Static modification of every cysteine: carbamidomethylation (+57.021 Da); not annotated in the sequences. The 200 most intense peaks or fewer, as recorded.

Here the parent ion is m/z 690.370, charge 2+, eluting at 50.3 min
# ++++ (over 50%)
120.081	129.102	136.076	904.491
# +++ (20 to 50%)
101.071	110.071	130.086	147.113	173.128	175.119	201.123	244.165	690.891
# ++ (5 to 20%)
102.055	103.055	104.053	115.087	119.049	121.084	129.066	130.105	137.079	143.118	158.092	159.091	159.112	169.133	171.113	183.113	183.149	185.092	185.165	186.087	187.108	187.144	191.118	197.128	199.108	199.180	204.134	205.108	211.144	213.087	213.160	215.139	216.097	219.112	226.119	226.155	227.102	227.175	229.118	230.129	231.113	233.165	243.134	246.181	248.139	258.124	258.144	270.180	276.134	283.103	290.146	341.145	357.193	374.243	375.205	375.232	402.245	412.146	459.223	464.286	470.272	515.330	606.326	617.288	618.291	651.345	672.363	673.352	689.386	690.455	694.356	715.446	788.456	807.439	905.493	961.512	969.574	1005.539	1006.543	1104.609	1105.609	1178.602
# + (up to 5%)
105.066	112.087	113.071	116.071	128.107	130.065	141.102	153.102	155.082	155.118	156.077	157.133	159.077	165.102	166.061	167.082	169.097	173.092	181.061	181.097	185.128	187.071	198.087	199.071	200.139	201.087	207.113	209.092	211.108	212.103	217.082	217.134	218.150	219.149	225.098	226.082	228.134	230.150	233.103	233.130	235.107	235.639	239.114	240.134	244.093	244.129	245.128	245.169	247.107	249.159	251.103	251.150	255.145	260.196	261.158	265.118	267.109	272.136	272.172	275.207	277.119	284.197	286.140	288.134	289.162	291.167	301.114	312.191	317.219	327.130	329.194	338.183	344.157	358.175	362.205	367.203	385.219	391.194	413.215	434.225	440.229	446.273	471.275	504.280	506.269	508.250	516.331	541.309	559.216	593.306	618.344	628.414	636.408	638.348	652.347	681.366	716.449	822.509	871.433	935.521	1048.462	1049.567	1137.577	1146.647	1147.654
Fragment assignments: {"175.119": "y1+ +R", "375.232": "y3+ +TV", "593.306": "y5+ +SM", "694.356": "y6+ +T", "807.439": "y7+ +L", "904.491": "y8+ +P", "1005.539": "y9+ +T", "1104.609": "y10+ +V", "276.134": "b2+ +QF", "375.205": "b3+ +V", "158.092": "y1-NH3+", "258.124": "b2-H2O+", "357.193": "b3-H2O+", "358.175": "b3-NH3+", "459.223": "b4-NH3+", "101.071": "a1+", "248.139": "a2+", "681.366": "p-H2O++", "312.191": "int(TPL)", "104.053": "imm. M", "112.087": "imm. R-NH3", "120.081": "imm. F", "121.084": "imm. F isotope", "905.493": "y8+ isotope", "1006.543": "y9+ isotope", "1105.609": "y10+ isotope"}
Interpretation: QFVTPLTSMTVR (secure)
Mods: none; Theoretical neutral mass: 1378.7279 Da; Matched intensity: 24%; Backbone bonds with an ion: 8 of 11; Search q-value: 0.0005; Specificity: one end was not made by the enzyme

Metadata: Cleavage enzyme: trypsin. MS used: Q Exactive HF-X.